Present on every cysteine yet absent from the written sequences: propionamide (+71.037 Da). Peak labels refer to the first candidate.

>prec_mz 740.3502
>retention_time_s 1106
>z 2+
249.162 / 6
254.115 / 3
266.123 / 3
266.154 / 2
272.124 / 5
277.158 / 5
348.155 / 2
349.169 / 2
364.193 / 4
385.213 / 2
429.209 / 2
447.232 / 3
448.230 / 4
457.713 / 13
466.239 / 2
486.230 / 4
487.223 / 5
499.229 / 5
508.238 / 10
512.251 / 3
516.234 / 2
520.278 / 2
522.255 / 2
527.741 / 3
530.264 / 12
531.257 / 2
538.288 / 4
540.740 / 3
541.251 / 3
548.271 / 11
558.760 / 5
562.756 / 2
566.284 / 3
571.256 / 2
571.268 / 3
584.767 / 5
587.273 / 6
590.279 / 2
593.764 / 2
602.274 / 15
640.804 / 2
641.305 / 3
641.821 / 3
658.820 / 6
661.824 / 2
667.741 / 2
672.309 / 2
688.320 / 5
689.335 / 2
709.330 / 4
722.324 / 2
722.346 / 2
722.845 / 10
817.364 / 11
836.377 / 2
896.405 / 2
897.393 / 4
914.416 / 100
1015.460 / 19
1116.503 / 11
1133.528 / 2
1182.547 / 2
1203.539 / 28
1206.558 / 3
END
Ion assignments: 249.162: a2, 277.158: b2, 349.169: y2, 364.193: b3, 447.232: b4-H2O, 457.713: y7^2, 486.230: y3, 499.229: y8-H2O^2, 508.238: y8^2, 538.288: a5, 548.271: b5-H2O, 558.760: y9^2, 566.284: b5, 587.273: y4, 593.764: y10-NH3^2, 602.274: y10^2, 658.820: y11^2, 688.320: y5, 817.364: y6, 896.405: y7-H2O, 897.393: y7-NH3, 914.416: y7, 1015.460: y8, 1116.503: y9, 1203.539: y10
Leading candidate: YLSTTPETTHCR
Confidence: almost certain, 99%
Molecular formula: C62H98N18O22S
Theoretical neutral mass: 1478.6824 Da
Intensity explained: 71%
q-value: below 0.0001
Protein match: Zinc finger and BTB domain-containing protein 20 (ZBTB20, Q9HC78)
Measured neutral mass: 1478.686 Da

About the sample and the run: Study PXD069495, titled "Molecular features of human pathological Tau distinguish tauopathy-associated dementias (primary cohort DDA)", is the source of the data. The sample material stems from Homo sapiens. The sample: material: cerebral cortex; clinical group: chronic traumatic encephalopathy; extract: sarkosyl-insoluble fraction. Peptides were produced with trypsin as the protease. MS instrument: timsTOF Pro.